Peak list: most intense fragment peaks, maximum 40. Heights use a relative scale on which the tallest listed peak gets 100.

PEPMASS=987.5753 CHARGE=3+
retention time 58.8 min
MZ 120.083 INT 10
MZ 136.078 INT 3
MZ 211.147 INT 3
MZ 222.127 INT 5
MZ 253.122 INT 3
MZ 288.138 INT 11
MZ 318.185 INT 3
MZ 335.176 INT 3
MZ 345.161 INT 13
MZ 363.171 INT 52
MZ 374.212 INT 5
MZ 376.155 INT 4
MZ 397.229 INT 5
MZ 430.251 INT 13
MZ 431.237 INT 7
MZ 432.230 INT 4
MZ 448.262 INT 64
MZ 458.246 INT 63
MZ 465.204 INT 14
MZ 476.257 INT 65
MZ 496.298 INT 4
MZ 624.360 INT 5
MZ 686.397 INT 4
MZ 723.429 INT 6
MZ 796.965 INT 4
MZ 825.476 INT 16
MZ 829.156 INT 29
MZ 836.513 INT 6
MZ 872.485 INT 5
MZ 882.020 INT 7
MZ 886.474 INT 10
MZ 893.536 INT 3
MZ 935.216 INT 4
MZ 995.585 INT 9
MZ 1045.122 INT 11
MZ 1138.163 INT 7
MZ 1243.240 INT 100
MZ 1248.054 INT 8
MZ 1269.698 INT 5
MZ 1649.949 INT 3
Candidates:
1. GTFGIPLWVQVLGPLIGVQ[+0.9840]VPKEKVER | 90%
Precursor error: +4.8 ppm | Share of listed intensity explained: 64% | Precursor neutral mass: 2959.704 Da | Order taken from the database: G1-G4, P6-L7, Q10-V11, P14-I16, G17-R27
Explained peaks:
y22²⁺	1243.24
b5	476.26
b5-H2O	458.25
b4	363.17
y15²⁺	825.48
b4-H2O	345.16
y19²⁺	1045.12
b3-H2O	288.14
Imm-F	120.08
y18²⁺	995.59
y16²⁺	882.02
y20²⁺	1138.16
y11	1269.70
y14²⁺	796.97
b7	686.40
y15	1649.95

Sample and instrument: Sample organism: Homo sapiens. The peptides come from proteins digested with trypsin. Fragmentation: HCD.